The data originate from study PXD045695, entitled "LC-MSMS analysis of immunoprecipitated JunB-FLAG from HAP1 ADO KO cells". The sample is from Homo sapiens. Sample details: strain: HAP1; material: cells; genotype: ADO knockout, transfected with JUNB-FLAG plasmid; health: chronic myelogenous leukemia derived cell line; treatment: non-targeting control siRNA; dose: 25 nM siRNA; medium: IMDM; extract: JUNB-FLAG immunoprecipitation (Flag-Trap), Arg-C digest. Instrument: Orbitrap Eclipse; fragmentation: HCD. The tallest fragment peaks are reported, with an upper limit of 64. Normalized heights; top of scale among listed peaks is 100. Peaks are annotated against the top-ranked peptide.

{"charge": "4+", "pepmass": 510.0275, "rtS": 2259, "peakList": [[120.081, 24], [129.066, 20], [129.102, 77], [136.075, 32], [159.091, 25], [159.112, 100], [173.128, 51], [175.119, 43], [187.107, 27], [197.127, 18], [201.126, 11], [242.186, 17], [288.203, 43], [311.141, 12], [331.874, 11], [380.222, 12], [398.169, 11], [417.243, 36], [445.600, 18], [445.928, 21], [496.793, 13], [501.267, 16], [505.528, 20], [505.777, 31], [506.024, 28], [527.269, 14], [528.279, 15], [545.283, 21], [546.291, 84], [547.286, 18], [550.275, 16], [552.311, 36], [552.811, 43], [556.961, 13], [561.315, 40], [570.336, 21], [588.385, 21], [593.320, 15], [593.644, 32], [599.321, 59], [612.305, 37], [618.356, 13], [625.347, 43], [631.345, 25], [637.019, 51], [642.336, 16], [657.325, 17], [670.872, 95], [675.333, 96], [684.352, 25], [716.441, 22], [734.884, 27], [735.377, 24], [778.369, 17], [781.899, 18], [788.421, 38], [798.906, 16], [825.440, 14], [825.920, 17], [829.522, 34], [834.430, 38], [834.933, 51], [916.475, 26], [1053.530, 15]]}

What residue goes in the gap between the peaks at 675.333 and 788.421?
The interval measures 113.088 and matches leucine or isoleucine (L/I), residue mass 113.084.

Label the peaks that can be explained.
175.12 y1, 288.20 y2, 417.24 y3, 546.29 y4, 675.33 y5, 788.42 y6, 916.48 y7, 1053.53 y8, 527.27 y8++, 684.35 y10++, 734.88 y11++, 798.91 y12++, 834.43 y13++, 599.32 y14+++, 637.02 y15+++, 129.07 b2, 561.32 b10++, 625.35 b11++, 528.28 y4-H2O, 657.33 y5-H2O, 825.92 y13-NH3++, 552.31 b6-NH3, 552.81 b10-NH3++, 505.53 precursor-H2O++++, 505.78 precursor-NH3++++, 242.19 internal LK, 159.09 imm. W, 506.02 precursor-NH3++++ isotope, 834.93 y13++ isotope

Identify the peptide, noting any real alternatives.
GALKAQTWKHQLEEELR (0.99)

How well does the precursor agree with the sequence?
Calc. m/z 510.0274, error +0.3 ppm.